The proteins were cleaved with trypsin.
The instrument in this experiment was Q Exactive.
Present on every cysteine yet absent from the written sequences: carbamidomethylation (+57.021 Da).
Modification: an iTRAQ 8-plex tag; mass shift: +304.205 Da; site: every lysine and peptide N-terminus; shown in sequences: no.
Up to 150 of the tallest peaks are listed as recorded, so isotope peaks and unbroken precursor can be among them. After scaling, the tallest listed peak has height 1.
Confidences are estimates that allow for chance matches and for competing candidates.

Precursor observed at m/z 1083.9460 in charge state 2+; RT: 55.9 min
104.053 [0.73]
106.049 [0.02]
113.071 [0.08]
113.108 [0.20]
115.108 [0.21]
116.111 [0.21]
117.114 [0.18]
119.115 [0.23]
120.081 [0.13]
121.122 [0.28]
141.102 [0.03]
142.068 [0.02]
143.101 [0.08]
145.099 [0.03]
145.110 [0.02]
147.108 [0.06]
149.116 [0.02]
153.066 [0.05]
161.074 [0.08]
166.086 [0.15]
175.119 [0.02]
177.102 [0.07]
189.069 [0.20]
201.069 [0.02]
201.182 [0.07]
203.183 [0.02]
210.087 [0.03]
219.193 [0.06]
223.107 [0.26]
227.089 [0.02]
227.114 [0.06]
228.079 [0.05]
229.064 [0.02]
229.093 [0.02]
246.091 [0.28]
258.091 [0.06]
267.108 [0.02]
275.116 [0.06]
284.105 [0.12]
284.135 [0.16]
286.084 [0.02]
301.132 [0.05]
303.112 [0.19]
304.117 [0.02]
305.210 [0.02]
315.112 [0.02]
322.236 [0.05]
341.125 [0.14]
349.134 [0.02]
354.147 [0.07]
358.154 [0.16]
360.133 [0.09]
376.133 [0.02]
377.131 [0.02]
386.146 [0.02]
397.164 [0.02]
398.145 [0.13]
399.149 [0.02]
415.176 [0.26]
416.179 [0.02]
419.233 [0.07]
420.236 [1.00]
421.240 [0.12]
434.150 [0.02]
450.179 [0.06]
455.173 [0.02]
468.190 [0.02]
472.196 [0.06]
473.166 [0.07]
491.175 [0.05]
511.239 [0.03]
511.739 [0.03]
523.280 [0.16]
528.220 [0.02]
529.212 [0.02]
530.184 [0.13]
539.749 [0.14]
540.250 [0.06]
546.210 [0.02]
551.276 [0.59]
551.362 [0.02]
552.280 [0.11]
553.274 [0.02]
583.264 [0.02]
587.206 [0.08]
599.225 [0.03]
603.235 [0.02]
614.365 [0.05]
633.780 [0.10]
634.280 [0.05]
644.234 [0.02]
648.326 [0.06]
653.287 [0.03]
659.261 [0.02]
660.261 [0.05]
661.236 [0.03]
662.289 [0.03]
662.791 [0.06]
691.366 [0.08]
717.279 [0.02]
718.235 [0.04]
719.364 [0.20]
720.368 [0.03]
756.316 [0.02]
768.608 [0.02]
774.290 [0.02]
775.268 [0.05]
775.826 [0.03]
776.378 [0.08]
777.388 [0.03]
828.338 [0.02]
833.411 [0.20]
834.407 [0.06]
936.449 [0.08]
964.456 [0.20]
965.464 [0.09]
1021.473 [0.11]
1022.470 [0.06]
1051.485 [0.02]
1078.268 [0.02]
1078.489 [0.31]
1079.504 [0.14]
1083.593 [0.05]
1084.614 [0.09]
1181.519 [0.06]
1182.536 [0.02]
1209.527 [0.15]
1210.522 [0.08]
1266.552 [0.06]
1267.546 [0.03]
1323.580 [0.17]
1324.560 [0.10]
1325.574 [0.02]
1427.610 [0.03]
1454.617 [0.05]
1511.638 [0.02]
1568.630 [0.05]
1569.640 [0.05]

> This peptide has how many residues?
21 residues.

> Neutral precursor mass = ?
The calculation (m/z − 1.00728) × 2 returns 2165.877 Da.

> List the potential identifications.
DMPAGGMGGMGGMGGMGGMGF - very strong

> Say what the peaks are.
104.053,Imm-M
113.108,tag reporter
115.108,tag reporter
116.111,tag reporter
117.114,tag reporter
119.115,tag reporter
121.122,tag reporter
161.074,int. GM-CO
166.086,y1+
189.069,int. GM
223.107,y2+
246.091,int. GGM
303.112,int. GGMG
304.117,int. GGMG isotope
305.210,intact tag
354.147,y3+
377.131,int. MGGM
420.236,b1+
421.240,b1+ isotope
468.190,y5+
523.280,a2+
551.276,b2+
552.280,b2+ isotope
599.225,y6+
648.326,b3+
719.364,b4+
720.368,b4+ isotope
776.378,b5+
777.388,b5+ isotope
833.411,b6+
834.407,b6+ isotope
936.449,a7+
964.456,b7+
965.464,b7+ isotope
1021.473,b8+
1022.470,b8+ isotope
1078.489,b9+
1209.527,b10+
1210.522,b10+ isotope
1266.552,b11+
1267.546,b11+ isotope
1323.580,b12+
1454.617,b13+
1511.638,b14+
1568.630,b15+
1569.640,b15+ isotope

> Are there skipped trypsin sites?
None.

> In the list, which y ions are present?
y1, y2, y3, y5 and y6.

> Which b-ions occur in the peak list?
b1, b2, b3, b4, b5, b6, b7, b8, b9, b10, b11, b12, b13, b14 and b15.

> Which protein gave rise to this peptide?
60 kDa heat shock protein, mitochondrial (hsp60, E7D7N6), residues 555 to 575.